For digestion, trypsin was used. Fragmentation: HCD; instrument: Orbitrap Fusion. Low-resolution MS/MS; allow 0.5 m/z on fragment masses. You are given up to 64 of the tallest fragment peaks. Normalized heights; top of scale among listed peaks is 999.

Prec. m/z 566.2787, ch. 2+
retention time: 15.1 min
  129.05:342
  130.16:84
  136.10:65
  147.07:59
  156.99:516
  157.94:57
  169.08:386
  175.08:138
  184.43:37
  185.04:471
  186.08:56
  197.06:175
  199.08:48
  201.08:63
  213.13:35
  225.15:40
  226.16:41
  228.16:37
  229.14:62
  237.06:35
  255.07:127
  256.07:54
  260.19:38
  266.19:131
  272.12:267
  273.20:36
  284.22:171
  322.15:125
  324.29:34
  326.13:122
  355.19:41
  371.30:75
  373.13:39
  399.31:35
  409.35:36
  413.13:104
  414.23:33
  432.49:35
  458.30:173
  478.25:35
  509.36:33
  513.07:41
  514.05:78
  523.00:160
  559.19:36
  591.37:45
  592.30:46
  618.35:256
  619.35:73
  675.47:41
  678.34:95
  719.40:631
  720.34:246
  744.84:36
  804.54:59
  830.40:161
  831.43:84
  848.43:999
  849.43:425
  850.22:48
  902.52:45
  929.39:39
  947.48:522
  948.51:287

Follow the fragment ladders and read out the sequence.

The precursor appears at m/z 566.2787 with charge 2+; its neutral mass is 1130.543 Da.

From a start of water plus a proton (19.018), the y ions read from the C-terminal end:
y1 175.08: +156.06 = R
y2 272.12: +97.04 = P
y3 371.30: +99.18 = V
y4 458.30: +87.00 = S
y5 618.35: +160.05 = C(+57.02)
y6 719.40: +101.05 = T
y7 848.43: +129.03 = E
y8 947.48: +99.05 = V
The last y ion falls 184.07 short of MH+, which corresponds to maybe A + L/I, or P + S; order not shown

b ladder, starting at 1.007 for a proton, read from the N-terminus:
b2 185.04: +184.03 = maybe A + L/I, or P + S; order not shown
b3 284.22: +99.18 = V
b4 413.13: +128.91 = E

Putting the steps together: <gap 184.03>VETC[+57.0215]SVPR. This is not a full sequence.

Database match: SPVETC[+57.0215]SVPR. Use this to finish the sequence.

SP accounts for the 184.03 gap (calc. 184.085).
Whole peptide: calculated 1130.539 Da, measured 1130.543.

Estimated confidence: 0.99
Interpreted peaks:
848.43 y7
719.40 y6
947.48 y8
156.99 a2 or y1-H2O
185.04 b2
849.43 y7 isotope
948.51 y8 isotope
272.12 y2
618.35 y5
720.34 y6 isotope
458.30 y4
284.22 b3
830.40 y7-H2O
523.00 y9++
175.08 y1
266.19 b3-H2O
413.13 b4
371.30 y3
619.35 y5 isotope
414.23 b4 isotope